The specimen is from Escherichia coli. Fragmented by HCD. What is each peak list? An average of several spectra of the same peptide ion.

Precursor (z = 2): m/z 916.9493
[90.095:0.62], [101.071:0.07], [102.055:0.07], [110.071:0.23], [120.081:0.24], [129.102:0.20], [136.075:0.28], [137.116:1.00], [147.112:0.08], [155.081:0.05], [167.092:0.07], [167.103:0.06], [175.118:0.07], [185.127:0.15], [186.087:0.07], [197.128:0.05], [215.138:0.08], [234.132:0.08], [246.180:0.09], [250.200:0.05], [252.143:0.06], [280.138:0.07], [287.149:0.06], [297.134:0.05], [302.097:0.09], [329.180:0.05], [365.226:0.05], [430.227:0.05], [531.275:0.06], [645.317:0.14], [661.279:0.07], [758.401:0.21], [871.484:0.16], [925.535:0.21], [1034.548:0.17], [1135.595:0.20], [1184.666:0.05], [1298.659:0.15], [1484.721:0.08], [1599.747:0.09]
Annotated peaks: 175.118 (y1+), 645.317 (y11++), 102.055 (imm. E), 136.075 (imm. Y)
Proposed sequence: IK[Deamidated]N[Deamidated]GEYTYIIN[Deamidated]TTSGR, tentative, 40%; or IK[Deamidated]N[Deamidated]GEYTYIINTTSGR[Deamidated], speculative, 15%
Localization is not certain.